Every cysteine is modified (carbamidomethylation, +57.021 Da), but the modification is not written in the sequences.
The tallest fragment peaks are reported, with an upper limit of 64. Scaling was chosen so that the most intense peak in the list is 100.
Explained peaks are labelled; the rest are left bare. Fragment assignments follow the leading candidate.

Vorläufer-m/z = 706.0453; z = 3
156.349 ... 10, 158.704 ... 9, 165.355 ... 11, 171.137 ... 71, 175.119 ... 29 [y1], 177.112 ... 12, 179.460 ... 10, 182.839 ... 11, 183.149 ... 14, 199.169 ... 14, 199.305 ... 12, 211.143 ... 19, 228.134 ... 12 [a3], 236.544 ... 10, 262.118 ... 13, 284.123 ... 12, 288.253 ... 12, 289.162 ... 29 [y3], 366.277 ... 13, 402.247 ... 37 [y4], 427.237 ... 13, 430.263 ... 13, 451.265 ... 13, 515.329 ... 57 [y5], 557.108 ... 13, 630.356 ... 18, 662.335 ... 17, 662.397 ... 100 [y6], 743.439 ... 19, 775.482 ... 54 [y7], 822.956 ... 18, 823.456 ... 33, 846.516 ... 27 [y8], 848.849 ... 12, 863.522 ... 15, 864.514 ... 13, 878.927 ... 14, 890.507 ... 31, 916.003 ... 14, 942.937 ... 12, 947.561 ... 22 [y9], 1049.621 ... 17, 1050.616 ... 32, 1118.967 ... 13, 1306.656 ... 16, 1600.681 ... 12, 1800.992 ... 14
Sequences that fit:
#1 SAPLFSFSFGQTAIFLIGGR | fairly high
PTMs: none
Elemental formula: C101H150N24O26
Calculated mass: 2115.1153 Da
Mass error: -0.6 ppm
Matched intensity: 37%
Cleavages seen: 8 of 19
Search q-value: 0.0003
Protein match: AlkB, isoform A (AlkB, Q7KUZ2)
Organism: Drosophila melanogaster
Measured neutral mass: 2115.114 Da

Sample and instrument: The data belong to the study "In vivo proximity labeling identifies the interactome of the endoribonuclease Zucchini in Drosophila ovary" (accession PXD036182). Sample origin: Drosophila melanogaster. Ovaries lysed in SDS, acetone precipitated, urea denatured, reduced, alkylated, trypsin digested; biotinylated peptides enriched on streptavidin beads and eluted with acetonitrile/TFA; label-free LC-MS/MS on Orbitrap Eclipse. Recorded for this sample: material: ovary; extract: streptavidin-enriched biotinylated peptides. Digested with trypsin. Data were collected with HCD fragmentation on Orbitrap Eclipse.